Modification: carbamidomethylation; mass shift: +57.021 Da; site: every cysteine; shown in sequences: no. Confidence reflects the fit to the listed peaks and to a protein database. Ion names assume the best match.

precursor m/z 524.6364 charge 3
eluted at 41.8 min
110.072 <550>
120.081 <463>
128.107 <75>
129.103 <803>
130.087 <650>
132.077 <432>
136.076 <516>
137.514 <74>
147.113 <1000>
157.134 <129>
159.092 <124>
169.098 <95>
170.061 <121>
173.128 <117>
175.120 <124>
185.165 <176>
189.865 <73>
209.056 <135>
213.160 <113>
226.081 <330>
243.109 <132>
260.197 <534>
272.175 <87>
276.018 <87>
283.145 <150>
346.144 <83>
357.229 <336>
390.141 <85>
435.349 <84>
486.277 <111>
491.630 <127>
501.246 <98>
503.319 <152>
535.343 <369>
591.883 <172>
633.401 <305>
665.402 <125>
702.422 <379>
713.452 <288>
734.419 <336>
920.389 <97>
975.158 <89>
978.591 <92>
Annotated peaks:
129.103  y1-H2O
130.087  y1-NH3
147.113  y1
185.165  int(VI-CO)
213.160  int(VI)
226.081  b2-NH3
243.109  b2
260.197  y2
357.229  y7 2+
390.141  b3
503.319  y5
535.343  y10 2+
591.883  y11 2+
633.401  y12-CH4SO 2+
665.402  y12 2+
713.452  y7
Proposed peptides:
* NQM[+15.9949]ITRVPLGSVIK [0.99]
Molecular formula: C68H122N20O20S | Calculated mass: 1570.8865 Da | Precursor error: +0.6 ppm | Explained intensity: 53% | Bonds covered: 7 of 13 | Protein: Amine oxidase [flavin-containing] B (MAOB, P27338) | Residues: 283-296 | Species: Homo sapiens | Order not fixed by the main ion series: N1-Q2, T5-V7, P8-L9, G10-V12

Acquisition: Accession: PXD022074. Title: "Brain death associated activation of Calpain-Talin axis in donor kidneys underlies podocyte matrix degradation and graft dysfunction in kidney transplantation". Sample source (organism): Homo sapiens. The sample: run type: fraction series; material: kidney cortex biopsy, pooled; fraction: gel slice 12. Enzyme used for proteolysis: trypsin. The data come from Q Exactive HF.